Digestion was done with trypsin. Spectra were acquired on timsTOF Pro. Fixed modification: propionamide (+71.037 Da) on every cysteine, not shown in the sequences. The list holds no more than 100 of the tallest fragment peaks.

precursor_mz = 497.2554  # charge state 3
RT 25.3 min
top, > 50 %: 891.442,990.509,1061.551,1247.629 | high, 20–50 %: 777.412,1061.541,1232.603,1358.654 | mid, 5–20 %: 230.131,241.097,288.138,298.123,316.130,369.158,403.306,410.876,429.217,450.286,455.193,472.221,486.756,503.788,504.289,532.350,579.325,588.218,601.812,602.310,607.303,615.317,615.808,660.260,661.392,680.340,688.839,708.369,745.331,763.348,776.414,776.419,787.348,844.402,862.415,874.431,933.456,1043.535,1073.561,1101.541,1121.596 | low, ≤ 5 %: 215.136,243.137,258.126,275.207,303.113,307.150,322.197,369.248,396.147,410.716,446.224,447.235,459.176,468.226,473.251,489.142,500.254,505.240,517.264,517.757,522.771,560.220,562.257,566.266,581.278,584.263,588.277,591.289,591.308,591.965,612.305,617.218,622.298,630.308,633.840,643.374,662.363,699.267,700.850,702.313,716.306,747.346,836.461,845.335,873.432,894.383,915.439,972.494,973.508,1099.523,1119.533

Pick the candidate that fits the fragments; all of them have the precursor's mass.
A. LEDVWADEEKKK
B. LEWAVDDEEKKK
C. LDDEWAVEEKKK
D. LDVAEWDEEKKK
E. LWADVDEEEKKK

B; LEWAVDDEEKKK.

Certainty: 0.99
Fragment assignments: y(2) 275.207; y(3) 403.306; y(4) 532.350; y(5) 661.392; y(6) 776.414; y(7) 891.442; y(7)(2+) 446.224; y(8) 990.509; y(9) 1061.551; y(10) 1247.629; y(11)(2+) 688.839; b(2) 243.137; b(3) 429.217; b(4) 500.254; y(5)-H2O 643.374; y(5)-H2O(2+) 322.197; y(7)-H2O 873.432; y(7)-NH3 874.431; y(8)-H2O 972.494; y(8)-H2O(2+) 486.756; y(9)-H2O 1043.535; y(9)-NH3(2+) 522.771; y(10)-H2O(2+) 615.317; y(10)-NH3(2+) 615.808; y(11)-H2O 1358.654; a(2) 215.136; WA-CO internal 230.131; WA internal 258.126; EW-CO internal 288.138; EW internal 316.130; VDDE internal 459.176; WAVD internal 472.221